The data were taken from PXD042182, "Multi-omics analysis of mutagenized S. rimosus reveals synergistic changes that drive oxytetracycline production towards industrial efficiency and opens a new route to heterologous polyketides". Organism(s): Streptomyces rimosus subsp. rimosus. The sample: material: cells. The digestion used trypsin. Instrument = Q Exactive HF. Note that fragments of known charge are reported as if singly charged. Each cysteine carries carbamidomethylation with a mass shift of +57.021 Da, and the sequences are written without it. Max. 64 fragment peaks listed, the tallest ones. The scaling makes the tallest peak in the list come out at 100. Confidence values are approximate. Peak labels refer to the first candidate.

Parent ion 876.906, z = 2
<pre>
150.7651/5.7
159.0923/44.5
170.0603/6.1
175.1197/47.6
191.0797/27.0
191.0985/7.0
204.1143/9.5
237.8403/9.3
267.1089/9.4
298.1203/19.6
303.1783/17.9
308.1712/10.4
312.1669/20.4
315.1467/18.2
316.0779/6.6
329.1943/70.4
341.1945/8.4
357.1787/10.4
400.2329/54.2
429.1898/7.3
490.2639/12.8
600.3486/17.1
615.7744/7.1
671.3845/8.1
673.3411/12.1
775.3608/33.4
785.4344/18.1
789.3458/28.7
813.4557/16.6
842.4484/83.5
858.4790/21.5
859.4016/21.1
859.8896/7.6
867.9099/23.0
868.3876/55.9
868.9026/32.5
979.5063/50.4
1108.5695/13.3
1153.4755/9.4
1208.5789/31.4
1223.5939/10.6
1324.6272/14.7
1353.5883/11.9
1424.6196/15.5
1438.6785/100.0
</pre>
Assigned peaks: 175.1197 = y1+ +R; 329.1943 = y3+ +PG; 400.2329 = y4+ +A; 600.3486 = y6+ +TV; 671.3845 = y7+ +A; 785.4344 = y8+ +N; 842.4484 = y9+ +G; 979.5063 = y10+ +H; 490.2639 = y10++; 1108.5695 = y11+ +E; 1223.5939 = y12+ +D; 1324.6272 = y13+ +T; 1438.6785 = y14+ +N; 315.1467 = b2+ +WQ; 429.1898 = b3+ +N; 1153.4755 = b10+; 1353.5883 = b12+ +TV; 1424.6196 = b13+ +A; 312.1669 = y3-NH3+; 775.3608 = y15-NH3++; 298.1203 = b2-NH3+; 867.9099 = prec-H2O++; 868.3876 = prec-NH3++; 267.1089 = internal EH; 159.0923 = immonium W
Potential peptides:
1. WQNTDEHGNATVAPGR (near certain, 99%)
Modified residues: none; Elemental formula: C73H109N25O26; Theoretical neutral mass: 1751.7976 Da; Backbone bonds with an ion: 12 of 15; Protein match: Activator of Hsp90 ATPase homologue 1/2-like C-terminal domain-containing protein (SRIMR7_21735, A0ABY3Z4T7); Location: 67-82